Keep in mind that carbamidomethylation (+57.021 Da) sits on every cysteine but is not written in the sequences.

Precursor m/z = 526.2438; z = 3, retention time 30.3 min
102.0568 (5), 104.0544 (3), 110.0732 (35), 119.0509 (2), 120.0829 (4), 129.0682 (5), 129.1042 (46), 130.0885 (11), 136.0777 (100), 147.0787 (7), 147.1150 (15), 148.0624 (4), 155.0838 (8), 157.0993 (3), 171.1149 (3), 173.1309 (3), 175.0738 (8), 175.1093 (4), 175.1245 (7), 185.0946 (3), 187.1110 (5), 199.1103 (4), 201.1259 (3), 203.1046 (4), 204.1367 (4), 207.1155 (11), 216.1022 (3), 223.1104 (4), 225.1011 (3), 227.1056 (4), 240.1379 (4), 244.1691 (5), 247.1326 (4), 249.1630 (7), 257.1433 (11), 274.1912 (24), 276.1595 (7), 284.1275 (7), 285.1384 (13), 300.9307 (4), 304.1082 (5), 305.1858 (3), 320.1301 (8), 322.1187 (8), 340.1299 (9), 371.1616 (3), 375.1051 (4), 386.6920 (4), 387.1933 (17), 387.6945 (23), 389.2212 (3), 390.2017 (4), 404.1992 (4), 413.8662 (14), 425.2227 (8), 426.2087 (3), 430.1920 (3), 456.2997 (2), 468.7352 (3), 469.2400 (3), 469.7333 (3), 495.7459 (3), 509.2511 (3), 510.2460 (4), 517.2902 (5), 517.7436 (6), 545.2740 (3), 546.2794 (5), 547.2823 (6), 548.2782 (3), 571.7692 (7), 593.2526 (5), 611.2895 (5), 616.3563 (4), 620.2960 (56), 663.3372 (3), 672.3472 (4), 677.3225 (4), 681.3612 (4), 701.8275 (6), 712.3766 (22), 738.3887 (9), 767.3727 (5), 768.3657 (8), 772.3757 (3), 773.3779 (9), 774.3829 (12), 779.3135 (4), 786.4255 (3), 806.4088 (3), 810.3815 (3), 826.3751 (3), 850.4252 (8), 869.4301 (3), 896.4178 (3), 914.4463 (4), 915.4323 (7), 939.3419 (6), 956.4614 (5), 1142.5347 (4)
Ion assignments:
- 136.0777: imm. Y
- 620.2960: y_11 2+
- 129.1042: y_1-H2O
- 147.1150: y_1
- 413.8662: y_11 3+
- 130.0885: y_1-NH3
- 738.3887: y_6
- 175.0738: b_2
- 320.1301: b_3-H2O
- 571.7692: y_10 2+
- 147.0787: a_2
- 284.1275: internal PGE
- 276.1595: y_2
- 701.8275: y_12 2+
- 956.4614: y_8
- 102.0568: imm. E
- 611.2895: y_11-H2O 2+
- 1142.5347: y_10
- 681.3612: y_5
- 390.2017: y_3
- 371.1616: internal PGES
- 869.4301: y_7
- 469.7333: y_8-H2O 2+
- 104.0544: imm. M
Potential peptides:
1. SSYPGESMGYKNEK: 0.99
Molecular formula: C67H101N17O25S
Monoisotopic mass: 1575.6875 Da
Precursor mass error: +14.0 ppm
Share of listed intensity explained: 43%
Bond coverage: 10 of 13
Measured neutral mass: 1575.710 Da
Order not fixed by the main ion series: G5-E6, Y10-K11
Probable co-eluting peptide: TTSM(ox)VLCPK (2+), giving b_2 203.1046, y_2 244.1691, y_3 404.1992, y_4 517.2902, y_5 616.3563, y_7 850.4252

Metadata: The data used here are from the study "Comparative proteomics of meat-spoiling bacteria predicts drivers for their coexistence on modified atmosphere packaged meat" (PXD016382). Sample details: material: bacterial cells; medium: meat simulation medium; time: exponential growth phase. Digestion: trypsin. Instrument and fragmentation method: Q Exactive HF-X, HCD.